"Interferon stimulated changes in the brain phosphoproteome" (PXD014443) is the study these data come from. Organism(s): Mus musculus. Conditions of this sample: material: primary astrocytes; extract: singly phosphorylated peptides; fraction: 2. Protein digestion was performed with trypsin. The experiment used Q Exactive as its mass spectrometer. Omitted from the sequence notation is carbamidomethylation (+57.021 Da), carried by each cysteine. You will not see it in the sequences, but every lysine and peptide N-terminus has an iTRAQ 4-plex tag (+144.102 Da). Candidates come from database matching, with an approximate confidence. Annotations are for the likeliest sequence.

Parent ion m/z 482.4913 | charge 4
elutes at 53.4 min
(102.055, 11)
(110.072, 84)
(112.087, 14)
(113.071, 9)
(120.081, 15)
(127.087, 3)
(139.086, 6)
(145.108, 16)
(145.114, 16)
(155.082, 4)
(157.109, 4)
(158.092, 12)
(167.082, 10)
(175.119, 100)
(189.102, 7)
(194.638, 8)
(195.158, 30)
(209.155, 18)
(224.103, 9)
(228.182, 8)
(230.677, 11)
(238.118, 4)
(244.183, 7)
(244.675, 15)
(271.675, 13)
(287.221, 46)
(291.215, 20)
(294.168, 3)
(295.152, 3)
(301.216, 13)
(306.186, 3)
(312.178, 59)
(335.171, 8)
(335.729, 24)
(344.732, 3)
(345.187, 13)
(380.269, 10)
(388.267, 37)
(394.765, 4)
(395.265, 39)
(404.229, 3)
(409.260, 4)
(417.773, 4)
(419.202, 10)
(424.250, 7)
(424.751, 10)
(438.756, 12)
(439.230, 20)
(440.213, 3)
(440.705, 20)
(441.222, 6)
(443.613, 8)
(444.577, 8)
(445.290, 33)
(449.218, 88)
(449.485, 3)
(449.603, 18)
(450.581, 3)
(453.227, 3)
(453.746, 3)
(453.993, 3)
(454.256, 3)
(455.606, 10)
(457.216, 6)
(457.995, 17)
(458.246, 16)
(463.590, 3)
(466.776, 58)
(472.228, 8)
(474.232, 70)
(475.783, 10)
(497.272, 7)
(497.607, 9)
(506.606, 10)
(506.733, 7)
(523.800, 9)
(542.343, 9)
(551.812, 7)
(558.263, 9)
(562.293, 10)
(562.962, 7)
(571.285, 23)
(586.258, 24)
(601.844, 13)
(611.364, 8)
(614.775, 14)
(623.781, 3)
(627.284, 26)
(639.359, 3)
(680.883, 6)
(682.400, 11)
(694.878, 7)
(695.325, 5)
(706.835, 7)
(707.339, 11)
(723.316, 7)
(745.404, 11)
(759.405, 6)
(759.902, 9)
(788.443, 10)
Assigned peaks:
  175.119 y1+ +R
  312.178 y2+ +H
  441.222 y3+ +E
  627.284 y5+ +GE
  449.218 y7++ +NR
  506.733 y8++ +D
  209.155 b1++ +K
  244.675 b2++ +A
  301.216 b3++ +L
  458.246 b5++ +S[Phospho]F
  453.227 b9+++
  157.109 y1-H2O+
  158.092 y1-NH3+
  294.168 y2-H2O+
  295.152 y2-NH3+
  440.213 y7-H2O++
  440.705 y7-NH3++
  614.775 y10-H3PO4++
  706.835 y12-H3PO4++
  335.729 b4-H3PO4++
  409.260 b5-H3PO4++
  466.776 b6-H3PO4++
  523.800 b7-H3PO4++
  601.844 b8-H3PO4++
  694.878 b10-H3PO4++
  759.405 b11-H3PO4++
  457.995 p-H3PO4++++
  457.216 internal-NRGE
  102.055 imm(E)
  110.072 imm(H)
  112.087 imm(R-NH3)
  120.081 imm(F)
  145.108 whole tag
  707.339 y12-H3PO4++ isotope
  759.902 b11-H3PO4++ isotope
Ranked matches:
- KALS[Phospho]FDNRGEEHR (prob. 0.99)
Chemical formula: C73[13C]6H128N25[15N]2O27P; Theoretical neutral mass: 1925.9353 Da; Bond coverage: 10 of 12; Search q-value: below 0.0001; Protein match: Protein kinase C epsilon type (Prkce, P16054); Position in protein: 365-377